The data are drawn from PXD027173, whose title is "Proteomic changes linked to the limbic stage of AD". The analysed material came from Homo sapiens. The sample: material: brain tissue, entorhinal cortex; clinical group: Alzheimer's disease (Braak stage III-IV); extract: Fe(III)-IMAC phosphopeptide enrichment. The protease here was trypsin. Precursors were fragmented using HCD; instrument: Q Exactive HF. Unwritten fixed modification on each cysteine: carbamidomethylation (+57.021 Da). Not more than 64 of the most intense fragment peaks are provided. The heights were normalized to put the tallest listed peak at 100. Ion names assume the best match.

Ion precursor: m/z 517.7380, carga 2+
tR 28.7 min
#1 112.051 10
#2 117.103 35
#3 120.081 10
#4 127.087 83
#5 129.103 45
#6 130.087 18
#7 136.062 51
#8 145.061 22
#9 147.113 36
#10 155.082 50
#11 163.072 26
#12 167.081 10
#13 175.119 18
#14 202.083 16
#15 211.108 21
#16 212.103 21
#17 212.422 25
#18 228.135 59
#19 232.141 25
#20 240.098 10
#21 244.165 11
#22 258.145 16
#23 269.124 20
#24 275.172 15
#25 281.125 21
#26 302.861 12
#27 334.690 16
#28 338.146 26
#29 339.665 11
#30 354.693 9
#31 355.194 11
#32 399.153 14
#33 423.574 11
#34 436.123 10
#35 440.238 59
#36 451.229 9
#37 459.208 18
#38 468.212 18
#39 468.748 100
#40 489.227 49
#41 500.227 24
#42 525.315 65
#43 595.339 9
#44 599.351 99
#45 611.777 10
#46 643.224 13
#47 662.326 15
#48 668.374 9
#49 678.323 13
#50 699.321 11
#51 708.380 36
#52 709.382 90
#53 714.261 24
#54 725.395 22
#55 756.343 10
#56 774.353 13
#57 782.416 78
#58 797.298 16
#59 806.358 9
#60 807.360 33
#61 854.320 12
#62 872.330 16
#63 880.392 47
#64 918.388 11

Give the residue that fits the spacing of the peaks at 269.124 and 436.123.
It works out to 166.999, which fits serine (S) with phosphorylation (residue mass 166.998).

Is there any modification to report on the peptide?
Yes. Reportable: phosphorylation on S5.

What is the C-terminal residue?
Lysine [K].

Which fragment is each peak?
147.113: y1 +K, 275.172: y2 +Q, 599.351: y6, 880.392: y9 +GGS(+79.97), 489.227: y10++ +P, 155.082: b2 +GP, 212.103: b3 +G, 269.124: b4 +G, 436.123: b5 +S(+79.97), 129.103: y1-H2O, 130.087: y1-NH3, 258.145: y2-NH3, 668.374: y7-H3PO4, 334.690: y7-H3PO4++, 725.395: y8-H3PO4, 782.416: y9-H3PO4, 440.238: y10-H3PO4++, 338.146: b5-H3PO4, 662.326: b9-H3PO4, 127.087: a2, 468.748: precursor-H3PO4++, 228.135: internal GGL

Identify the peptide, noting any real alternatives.
GPGGS(+79.97)PGGLQK
Posterior probability: 99%